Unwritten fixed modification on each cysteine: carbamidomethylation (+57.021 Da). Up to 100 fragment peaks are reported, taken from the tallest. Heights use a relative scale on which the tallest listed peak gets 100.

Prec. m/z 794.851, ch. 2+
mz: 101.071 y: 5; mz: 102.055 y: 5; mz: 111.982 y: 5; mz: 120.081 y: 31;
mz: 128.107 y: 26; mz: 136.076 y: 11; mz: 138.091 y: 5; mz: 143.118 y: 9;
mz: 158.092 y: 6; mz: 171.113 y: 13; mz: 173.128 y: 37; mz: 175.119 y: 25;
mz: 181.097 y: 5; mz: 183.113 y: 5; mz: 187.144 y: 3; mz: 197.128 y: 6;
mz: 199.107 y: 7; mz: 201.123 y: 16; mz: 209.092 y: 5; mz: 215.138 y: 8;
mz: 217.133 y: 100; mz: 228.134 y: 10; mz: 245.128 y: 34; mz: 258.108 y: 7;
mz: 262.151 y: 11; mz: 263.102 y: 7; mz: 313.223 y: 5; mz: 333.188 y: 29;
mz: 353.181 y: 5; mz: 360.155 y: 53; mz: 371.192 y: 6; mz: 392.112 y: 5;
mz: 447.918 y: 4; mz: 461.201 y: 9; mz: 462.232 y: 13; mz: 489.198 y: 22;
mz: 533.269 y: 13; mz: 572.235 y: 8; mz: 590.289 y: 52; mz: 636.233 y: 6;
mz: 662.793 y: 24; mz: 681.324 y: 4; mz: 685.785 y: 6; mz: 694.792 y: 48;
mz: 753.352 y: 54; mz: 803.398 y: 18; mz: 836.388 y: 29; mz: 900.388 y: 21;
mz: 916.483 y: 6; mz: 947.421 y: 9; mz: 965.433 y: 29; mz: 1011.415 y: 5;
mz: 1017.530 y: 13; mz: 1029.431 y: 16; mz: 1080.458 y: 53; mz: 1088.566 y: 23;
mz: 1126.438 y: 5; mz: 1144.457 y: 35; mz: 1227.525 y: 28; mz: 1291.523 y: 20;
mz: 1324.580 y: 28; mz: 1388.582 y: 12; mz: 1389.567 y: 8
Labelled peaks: 175.119 [y(1)], 262.151 [y(2)], 333.188 [y(3)], 462.232 [y(4)], 533.269 [y(5)], 590.289 [y(6)], 753.352 [y(7)], 900.388 [y(8)], 1029.431 [y(9)], 1144.457 [y(10)], 1291.523 [y(11)], 1388.582 [y(12)], 694.792 [y(12)(2+)], 201.123 [b(2)], 158.092 [y(1)-NH3], 836.388 [y(8)-CH4SO], 965.433 [y(9)-CH4SO], 1011.415 [y(9)-H2O], 1080.458 [y(10)-CH4SO], 1126.438 [y(10)-H2O], 1227.525 [y(11)-CH4SO], 1324.580 [y(12)-CH4SO], 662.793 [y(12)-CH4SO(2+)], 685.785 [y(12)-H2O(2+)], 183.113 [b(2)-H2O], 173.128 [a(2)], 171.113 [TP-CO internal], 181.097 [TP-H2O internal], 199.107 [TP internal], 217.133 [PF-CO internal], 245.128 [PF internal], 258.108 [GAE internal], 263.102 [FD internal], 360.155 [PFD internal], 392.112 [DEM[+15.9949] internal], 461.201 [TPFD internal], 489.198 [PFDE internal], 636.233 [PFDEM[+15.9949] internal], 102.055 [imm. E], 120.081 [imm. F], 136.076 [imm. Y]
Sequence: VTPFDEM[+15.9949]YGAEASR (0.99)
Calculated monoisotopic mass: 1587.6875 Da | Observed mass: 1587.687 Da | Order not shown by the fragments: V1-T2

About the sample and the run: The sample derives from Synechococcus elongatus PCC 7942 = FACHB-805. Isolated thylakoid membranes digested in-solution with trypsin (Rapigest, ammonium bicarbonate), C18 StageTip desalting; nanoLC-MS/MS on a Q Exactive in data-dependent top-10 mode; label-free quantification in Progenesis QI. Conditions of this sample: strain: PCC 7942; material: isolated thylakoid membranes; genotype: wild type; medium: BG11; treatment: growth light (40 µmol photons m-2 s-1); time: 14 days. Proteins were subjected to digestion with trypsin. Instrument for these spectra: Q Exactive.